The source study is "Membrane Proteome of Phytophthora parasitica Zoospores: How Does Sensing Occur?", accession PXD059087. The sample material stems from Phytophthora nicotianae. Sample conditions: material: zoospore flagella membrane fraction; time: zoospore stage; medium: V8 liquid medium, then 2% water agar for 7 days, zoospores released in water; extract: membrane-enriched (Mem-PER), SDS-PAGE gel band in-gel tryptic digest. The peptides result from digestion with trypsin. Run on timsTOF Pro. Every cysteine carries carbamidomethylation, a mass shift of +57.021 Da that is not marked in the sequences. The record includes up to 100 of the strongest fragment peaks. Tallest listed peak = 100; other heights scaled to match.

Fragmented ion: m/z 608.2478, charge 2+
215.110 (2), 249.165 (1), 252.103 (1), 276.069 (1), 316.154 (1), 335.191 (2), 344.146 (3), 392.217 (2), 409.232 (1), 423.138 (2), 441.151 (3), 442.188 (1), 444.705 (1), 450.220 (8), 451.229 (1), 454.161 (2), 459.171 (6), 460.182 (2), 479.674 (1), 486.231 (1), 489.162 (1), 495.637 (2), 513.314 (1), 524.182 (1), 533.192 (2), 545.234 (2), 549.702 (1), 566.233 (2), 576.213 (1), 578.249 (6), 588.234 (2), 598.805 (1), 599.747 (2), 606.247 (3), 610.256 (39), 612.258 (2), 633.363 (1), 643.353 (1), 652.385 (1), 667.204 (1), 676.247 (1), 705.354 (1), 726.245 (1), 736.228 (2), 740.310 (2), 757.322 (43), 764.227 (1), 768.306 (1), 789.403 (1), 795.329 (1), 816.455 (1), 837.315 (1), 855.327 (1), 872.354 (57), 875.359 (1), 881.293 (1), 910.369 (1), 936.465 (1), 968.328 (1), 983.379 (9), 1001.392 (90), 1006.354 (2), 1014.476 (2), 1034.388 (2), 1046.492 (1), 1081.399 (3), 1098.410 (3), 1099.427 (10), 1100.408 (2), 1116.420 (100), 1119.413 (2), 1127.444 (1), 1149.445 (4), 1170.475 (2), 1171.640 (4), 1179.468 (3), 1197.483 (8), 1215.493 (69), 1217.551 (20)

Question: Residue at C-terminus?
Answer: K, lysine.

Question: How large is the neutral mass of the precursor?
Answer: That works out to 1214.481 Da: (m/z − 1.00728) × 2.

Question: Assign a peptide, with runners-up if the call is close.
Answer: VDEDFCDSTK
Probability: 99%

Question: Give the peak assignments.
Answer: 335.19 [y3] | 450.22 [y4] | 610.26 [y5] | 757.32 [y6] | 872.35 [y7] | 1001.39 [y8] | 1116.42 [y9] | 344.15 [b3] | 459.17 [b4] | 606.25 [b5] | 881.29 [b7] | 968.33 [b8] | 855.33 [y7-NH3] | 983.38 [y8-H2O] | 1098.41 [y9-H2O] | 549.70 [y9-H2O^2] | 588.23 [b5-H2O] | 316.15 [a3] | 578.25 [a5] | 1215.49 [p] | 423.14 [int. DFC]

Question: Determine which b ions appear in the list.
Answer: b3, b4, b5, b7 and b8.